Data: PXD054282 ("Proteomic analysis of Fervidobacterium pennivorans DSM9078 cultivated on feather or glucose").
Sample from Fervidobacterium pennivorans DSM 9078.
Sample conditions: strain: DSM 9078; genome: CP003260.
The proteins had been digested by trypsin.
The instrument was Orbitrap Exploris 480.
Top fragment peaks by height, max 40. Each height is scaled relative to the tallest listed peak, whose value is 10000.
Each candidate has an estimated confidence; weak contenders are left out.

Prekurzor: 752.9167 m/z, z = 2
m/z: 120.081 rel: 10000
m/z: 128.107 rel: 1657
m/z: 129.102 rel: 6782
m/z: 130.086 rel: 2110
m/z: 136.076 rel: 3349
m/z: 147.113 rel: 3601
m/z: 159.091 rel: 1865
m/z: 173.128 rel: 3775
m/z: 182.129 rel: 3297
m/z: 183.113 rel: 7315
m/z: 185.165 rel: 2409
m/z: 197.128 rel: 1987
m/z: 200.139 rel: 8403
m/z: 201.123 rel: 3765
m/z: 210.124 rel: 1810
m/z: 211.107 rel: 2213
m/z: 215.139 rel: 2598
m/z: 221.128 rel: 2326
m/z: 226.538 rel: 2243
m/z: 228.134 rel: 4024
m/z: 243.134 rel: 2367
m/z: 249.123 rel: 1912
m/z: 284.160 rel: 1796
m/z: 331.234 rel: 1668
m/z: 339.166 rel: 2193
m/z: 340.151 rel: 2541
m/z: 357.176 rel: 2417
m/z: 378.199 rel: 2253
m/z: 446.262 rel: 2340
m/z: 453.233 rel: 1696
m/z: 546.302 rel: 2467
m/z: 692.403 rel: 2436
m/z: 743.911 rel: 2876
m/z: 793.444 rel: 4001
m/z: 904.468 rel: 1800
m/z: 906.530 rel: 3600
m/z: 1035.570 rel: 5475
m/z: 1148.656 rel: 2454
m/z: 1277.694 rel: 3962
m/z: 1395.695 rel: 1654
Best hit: QVEIELTFVDALK
Probability: 0.99
Theoretical neutral mass: 1503.8185 Da
Explained intensity: 69%
Bonds covered: 9 of 12
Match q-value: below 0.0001
Protein: Glutamine synthetase, type I (Ferpe_1870, H9UEH6)
Residues: 210-222
Measured neutral mass: 1503.819 Da
Termini: one end was not made by the enzyme
Stretches of unproven order: Q1-V2, F8-V9, A11-L12
Annotated peaks: Imm-F = 120.081, a2 = 200.139, y1-H2O = 129.102, y9 = 1035.570, b2 = 228.134, y7 = 793.444, y11 = 1277.694, y1 = 147.113, y8 = 906.530, parent-H2O++ = 743.911, int(LT) = 215.139, b3-NH3 = 340.151, y10 = 1148.656, y6 = 692.403, b3 = 357.176, int(EI) = 243.134, y4 = 446.262, int(TF-CO) = 221.128, b2-NH3 = 211.107, b3-H2O = 339.166, y1-NH3 = 130.086, int(LT-H2O) = 197.128, int(TF) = 249.123, b2-H2O = 210.124, b4-NH3 = 453.233, y3 = 331.234